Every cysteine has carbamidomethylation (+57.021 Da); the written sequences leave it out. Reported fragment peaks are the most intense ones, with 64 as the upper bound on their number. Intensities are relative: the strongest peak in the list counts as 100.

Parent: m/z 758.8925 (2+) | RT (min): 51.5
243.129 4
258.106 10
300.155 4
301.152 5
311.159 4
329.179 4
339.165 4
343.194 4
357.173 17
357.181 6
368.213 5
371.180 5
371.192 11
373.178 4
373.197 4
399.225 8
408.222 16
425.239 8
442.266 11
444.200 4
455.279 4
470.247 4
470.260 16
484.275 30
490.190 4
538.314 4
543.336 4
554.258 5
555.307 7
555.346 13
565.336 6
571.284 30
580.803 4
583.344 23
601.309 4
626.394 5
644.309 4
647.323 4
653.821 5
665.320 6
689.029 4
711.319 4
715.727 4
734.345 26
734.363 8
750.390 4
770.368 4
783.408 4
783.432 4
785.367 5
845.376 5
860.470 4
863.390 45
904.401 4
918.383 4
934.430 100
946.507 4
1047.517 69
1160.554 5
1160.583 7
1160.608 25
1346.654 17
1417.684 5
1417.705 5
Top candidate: VAGELLAEYYFNK 99%
Molecular formula: C72H105N15O21
Monoisotopic mass: 1515.7609 Da
Cleavages seen: 9 of 12
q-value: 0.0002
Taxon: Candidatus Lokiarchaeum
Measured neutral mass: 1515.770 Da
Order not shown by the fragments: G3-E4, F11-K13
Matched peaks: internal AGE (258.106), internal GEL (300.155), a4 (329.179), b4-H2O (339.165), b4 (357.181), internal AGEL (371.192), y3 (408.222), a5 (442.266), b5 (470.260), y4-NH3 (554.258), a6 (555.346), b6-H2O (565.336), y4 (571.284), y9++ (580.803), b6 (583.344), y11-NH3++ (665.320), y5 (734.345), b8 (783.432), y6-H2O (845.376), y6 (863.390), y7 (934.430), b9 (946.507), y8 (1047.517), y9 (1160.608), y11 (1346.654), y12 (1417.705)

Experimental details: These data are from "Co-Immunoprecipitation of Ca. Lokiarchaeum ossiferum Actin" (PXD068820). Sample from Candidatus Lokiarchaeum ossiferum. Recorded for this sample: material: formaldehyde-crosslinked cell lysate; treatment: IgG beads (control); extract: immunoprecipitation, on-bead digest. Proteolytic enzyme: trypsin. Which instrument? timsTOF HT.